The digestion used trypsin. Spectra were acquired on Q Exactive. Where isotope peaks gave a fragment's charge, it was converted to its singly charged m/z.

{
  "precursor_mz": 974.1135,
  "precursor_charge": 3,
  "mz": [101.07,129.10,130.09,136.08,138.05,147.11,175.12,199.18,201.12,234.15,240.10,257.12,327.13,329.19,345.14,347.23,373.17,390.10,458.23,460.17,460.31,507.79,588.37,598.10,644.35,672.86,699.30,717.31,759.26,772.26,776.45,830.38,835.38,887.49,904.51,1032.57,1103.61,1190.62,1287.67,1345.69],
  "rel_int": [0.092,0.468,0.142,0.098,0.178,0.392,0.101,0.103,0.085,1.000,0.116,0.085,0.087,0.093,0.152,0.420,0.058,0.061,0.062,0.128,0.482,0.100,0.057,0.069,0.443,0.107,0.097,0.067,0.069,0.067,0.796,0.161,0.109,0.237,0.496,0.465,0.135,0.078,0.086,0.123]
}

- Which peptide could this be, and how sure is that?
  ISEQDTGVDTQDDGDGPSAQQSTQLLSK (99%)

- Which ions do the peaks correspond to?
  101.07 imm(Q), 129.10 y1-H2O+, 130.09 y1-NH3+, 147.11 y1+, 201.12 b2+, 234.15 y2+, 257.12 int. QQ, 327.13 int. GDGP, 345.14 int. SEQ, 347.23 y3+, 373.17 int. DTGV, 458.23 b4+, 460.17 int. SEQD, 460.31 y4+, 507.79 y9-H2O++, 588.37 y5+, 644.35 y12++, 672.86 y13++, 776.45 y7+, 830.38 b8+, 887.49 y8-NH3+, 904.51 y8+, 1032.57 y9+, 1103.61 y10+, 1190.62 y11+, 1287.67 y12+